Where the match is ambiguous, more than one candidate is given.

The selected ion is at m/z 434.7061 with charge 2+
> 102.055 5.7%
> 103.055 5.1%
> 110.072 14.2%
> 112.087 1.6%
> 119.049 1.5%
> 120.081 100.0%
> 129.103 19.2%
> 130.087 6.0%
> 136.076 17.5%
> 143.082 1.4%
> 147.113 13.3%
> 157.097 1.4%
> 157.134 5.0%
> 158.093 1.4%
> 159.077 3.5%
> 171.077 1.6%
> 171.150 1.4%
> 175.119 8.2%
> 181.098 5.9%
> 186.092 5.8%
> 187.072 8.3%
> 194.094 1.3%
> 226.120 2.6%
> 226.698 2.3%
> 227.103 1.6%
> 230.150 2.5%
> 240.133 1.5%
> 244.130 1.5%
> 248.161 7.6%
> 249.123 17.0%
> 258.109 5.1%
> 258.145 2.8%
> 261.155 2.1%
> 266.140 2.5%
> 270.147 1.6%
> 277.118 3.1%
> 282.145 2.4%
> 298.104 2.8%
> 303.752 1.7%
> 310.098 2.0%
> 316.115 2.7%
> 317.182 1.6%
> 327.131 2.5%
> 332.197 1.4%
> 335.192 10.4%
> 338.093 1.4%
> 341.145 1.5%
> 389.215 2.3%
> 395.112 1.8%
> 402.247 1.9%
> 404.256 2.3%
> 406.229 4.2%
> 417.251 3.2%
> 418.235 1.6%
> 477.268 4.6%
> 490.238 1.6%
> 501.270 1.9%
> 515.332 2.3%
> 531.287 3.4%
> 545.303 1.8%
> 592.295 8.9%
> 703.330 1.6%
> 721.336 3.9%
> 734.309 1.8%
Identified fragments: y1 (147.113), y2 (248.161), y3 (335.192), y4 (406.229), y5 (477.268), y6 (592.295), y7 (721.336), b2 (277.118), y1-H2O (129.103), y1-NH3 (130.087), y2-H2O (230.150), y3-H2O (317.182), y7-H2O (703.330), a2 (249.123), int(AA) (143.082), int(AS) (159.077), int(DA) (187.072), int(DAA) (258.109), int(EDA-H2O) (298.104), int(EDA) (316.115), imm. E (102.055), imm. F (120.081)
Suggested sequence: FEDAASTK
Confidence: very high
Mods: none; Protein match: Intermembrane lipid transfer protein Vps13 (Vps13, A1Z713); Location: 621-628; Organism: Drosophila melanogaster; Measured neutral mass: 867.398 Da; Order taken from the database: none

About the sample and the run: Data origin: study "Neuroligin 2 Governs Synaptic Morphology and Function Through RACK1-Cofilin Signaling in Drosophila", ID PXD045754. Sampled organism(s): Drosophila melanogaster. Sample conditions: extract: affinity pull-down. The digestion used trypsin. MS instrument: Q Exactive | fragmentation: HCD.